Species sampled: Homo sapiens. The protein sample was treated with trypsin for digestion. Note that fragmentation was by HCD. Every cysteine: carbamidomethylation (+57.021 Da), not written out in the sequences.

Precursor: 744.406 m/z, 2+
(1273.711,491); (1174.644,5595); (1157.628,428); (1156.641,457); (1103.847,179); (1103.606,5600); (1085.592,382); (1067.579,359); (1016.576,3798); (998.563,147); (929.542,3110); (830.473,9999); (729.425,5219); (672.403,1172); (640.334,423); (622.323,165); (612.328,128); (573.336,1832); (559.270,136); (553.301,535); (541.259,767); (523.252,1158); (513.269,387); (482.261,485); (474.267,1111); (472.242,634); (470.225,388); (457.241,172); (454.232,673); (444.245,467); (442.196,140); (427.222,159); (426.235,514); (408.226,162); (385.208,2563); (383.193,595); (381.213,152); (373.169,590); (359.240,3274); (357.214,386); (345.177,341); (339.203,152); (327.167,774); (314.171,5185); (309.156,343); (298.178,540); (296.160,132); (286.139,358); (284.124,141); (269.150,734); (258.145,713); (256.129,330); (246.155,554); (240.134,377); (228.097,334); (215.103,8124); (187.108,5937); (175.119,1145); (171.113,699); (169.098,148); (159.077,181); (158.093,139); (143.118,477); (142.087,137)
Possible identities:
  DVVASSVTGVVDLAR [0.99]
Elemental formula: C63H110N18O23
Monoisotopic mass: 1486.7991 Da
Share of listed intensity explained: 87%
Cleavages seen: 13 of 14
Source protein: Perilipin-5 (PLIN5, Q00G26)
Position in protein: 120-134
Measured neutral mass: 1486.797 Da
Residues whose order the peaks leave open: D1-V2
Ions assigned:
175.12	y1
246.16	y2
359.24	y3
474.27	y4
573.34	y5
672.40	y6
729.43	y7
830.47	y8
929.54	y9
1016.58	y10
1103.61	y11
1174.64	y12
1273.71	y13
215.10	b2
314.17	b3
385.21	b4
472.24	b5
559.27	b6
158.09	y1-17
457.24	y4-17
998.56	y10-18
1085.59	y11-18
1156.64	y12-18
296.16	b3-18
454.23	b5-18
541.26	b6-18
640.33	b7-18
187.11	a2
357.21	a4
444.25	a5
143.12	internal-VA-28
159.08	internal-AS
171.11	internal-VA
240.13	internal-VAS-18
258.15	internal-VAS
345.18	internal-VASS